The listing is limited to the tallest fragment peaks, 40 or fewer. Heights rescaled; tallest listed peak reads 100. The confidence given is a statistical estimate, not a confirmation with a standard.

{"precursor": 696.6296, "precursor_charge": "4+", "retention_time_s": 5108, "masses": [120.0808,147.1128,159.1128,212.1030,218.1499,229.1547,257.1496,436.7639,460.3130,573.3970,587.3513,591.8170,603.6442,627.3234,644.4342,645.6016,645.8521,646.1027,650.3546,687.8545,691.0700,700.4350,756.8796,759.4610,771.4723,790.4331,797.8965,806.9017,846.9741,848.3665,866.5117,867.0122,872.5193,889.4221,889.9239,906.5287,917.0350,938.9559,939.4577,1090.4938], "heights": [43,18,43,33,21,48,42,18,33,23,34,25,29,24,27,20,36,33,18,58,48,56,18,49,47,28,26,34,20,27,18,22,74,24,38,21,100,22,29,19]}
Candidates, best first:
1) SVPNPPENHAVILVDDTLTALQQLAK 90%
Modifications: none
Chemical formula: C123H203N33O40
Calculated mass: 2782.4865 Da
Precursor error: +1.0 ppm
Intensity explained: 25%
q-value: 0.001
Measured neutral mass: 2782.489 Da
Ions assigned:
y1	147.1128
a2	159.1128
y2	218.1499
y8^2	436.7639
y5	587.3513
y6	700.4350
y7	771.4723
y8	872.5193
y17^2	906.5287

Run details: Sample source (organism): Bacillus subtilis subsp. subtilis str. 168. Conditions of this sample: strain: 168; material: cells, soluble proteome; treatment: in-cell crosslinking with DSSO; extract: crosslinked peptides enriched by cation exchange and size exclusion chromatography. The peptides result from digestion with trypsin. The mass spectrometer was Orbitrap Fusion Lumos.